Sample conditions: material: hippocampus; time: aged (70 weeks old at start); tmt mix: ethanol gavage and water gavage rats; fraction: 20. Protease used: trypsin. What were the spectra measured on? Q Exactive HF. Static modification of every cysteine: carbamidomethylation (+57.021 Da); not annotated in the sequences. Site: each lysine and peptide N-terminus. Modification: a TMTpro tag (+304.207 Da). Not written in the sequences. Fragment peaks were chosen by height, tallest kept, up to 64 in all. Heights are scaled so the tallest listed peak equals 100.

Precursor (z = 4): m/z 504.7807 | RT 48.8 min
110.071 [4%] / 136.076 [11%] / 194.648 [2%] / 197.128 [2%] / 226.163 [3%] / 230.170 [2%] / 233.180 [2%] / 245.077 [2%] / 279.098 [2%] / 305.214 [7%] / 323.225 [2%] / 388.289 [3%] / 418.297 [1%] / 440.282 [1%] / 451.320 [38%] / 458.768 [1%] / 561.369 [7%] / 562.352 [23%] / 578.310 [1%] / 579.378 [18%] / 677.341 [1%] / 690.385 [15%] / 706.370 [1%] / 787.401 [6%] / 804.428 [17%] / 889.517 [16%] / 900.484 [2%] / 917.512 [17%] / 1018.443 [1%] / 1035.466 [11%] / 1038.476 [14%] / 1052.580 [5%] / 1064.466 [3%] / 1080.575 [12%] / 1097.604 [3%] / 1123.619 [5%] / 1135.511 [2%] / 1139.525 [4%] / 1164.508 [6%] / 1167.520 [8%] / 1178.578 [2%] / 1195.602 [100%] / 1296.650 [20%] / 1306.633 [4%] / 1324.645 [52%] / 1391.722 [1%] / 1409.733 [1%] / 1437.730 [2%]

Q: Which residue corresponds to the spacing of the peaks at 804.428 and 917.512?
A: Gap: 113.084 | Match: leucine or isoleucine (L/I) | Residue mass: 113.084

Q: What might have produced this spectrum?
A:
1. RNDNIYDELQK - 0.99

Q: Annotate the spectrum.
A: Imm-Y 136.076, y1^2 226.163, internal-DE 245.077, internal-YD 279.098, whole tag 305.214, y1 451.320, y2-H2O 561.369, y2-NH3 562.352, y2 579.378, b3 690.385, b4-NH3 787.401, b4 804.428, a5 889.517, b5-NH3 900.484, b5 917.512, a6 1052.580, b6 1080.575, b7-NH3 1178.578, b7 1195.602, a8 1296.650, b8-H2O 1306.633, b8 1324.645, a9 1409.733, b9 1437.730

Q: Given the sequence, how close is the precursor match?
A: Error in ppm: +0.2 (calculated m/z 504.7806).

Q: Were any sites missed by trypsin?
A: 1, on the C-terminal side of R1.